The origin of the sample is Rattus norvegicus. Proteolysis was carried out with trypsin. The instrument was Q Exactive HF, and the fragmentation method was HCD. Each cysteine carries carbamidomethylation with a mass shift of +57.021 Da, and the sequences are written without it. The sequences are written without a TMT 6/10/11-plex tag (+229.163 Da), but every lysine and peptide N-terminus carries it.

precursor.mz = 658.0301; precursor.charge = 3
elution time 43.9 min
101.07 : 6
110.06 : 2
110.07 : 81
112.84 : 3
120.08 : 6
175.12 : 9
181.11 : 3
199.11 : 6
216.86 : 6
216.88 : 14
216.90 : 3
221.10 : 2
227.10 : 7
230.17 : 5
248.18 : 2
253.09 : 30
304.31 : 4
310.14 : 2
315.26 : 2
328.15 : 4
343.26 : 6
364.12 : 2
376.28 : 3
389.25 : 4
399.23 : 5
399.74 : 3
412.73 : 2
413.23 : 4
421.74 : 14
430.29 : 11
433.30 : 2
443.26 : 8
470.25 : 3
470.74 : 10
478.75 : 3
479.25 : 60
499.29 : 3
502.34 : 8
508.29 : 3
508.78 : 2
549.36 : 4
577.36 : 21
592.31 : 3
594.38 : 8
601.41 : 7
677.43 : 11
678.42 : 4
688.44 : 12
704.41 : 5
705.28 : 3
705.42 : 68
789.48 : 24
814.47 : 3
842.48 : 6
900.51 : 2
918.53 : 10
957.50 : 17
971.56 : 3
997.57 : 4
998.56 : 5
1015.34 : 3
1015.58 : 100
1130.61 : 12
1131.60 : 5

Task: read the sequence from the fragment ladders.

Precursor at m/z 658.0301 and 3+, hence neutral mass 1971.068 Da.

y series read C-terminus first; origin at water plus a proton (19.018):
y1 175.12: +156.10 = R
y3 389.25: +214.13 = perhaps L/I + T (order unknown)
y4 502.34: +113.09 = L/I
y5 601.41: +99.07 = V
y6 688.44: +87.03 = S
y7 789.48: +101.04 = T
y8 918.53: +129.05 = E
y9 1015.58: +97.05 = P
y10 1130.61: +115.03 = D
Step from the last y ion to MH+: 841.47 = an unread stretch

We read the b series from the N-terminus, starting from a proton (1.007):
b1 343.26: +342.25 = L/I with the terminal +229.16
b2 430.29: +87.03 = S
b3 577.36: +147.07 = F
b4 705.42: +128.06 = Q
b5 842.48: +137.06 = H
b6 957.50: +115.02 = D

Result: LSFQHDPETSVL[214.13]R, incomplete where a mass is shown. Mass does not tell L from I, so L stands for either.

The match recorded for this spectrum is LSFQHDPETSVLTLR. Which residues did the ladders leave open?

TL weighs 214.132, for the gap of 214.13.
Whole peptide: calculated 1971.063 Da, measured 1971.068.

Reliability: high
Ions assigned: 101.07 immonium Q | 110.07 immonium H | 120.08 immonium F | 175.12 y1 | 199.11 int. PE-CO | 227.10 int. PE | 230.17 tag ion | 253.09 int. HD | 310.14 int. PET-H2O | 315.26 a1 | 328.15 int. PET | 343.26 b1 | 389.25 y3 | 412.73 b5-H2O 2+ | 413.23 b5-NH3 2+ | 421.74 b5 2+ | 430.29 b2 | 470.25 b6-H2O 2+ | 470.74 b6-NH3 2+ | 479.25 b6 2+ | 499.29 y9-H2O 2+ | 502.34 y4 | 508.29 y9 2+ | 549.36 a3 | 577.36 b3 | 592.31 b8 2+ | 601.41 y5 | 688.44 y6 | 705.42 b4 | 789.48 y7 | 842.48 b5 | 900.51 y8-H2O | 918.53 y8 | 957.50 b6 | 997.57 y9-H2O | 998.56 y9-NH3 | 1015.58 y9 | 1130.61 y10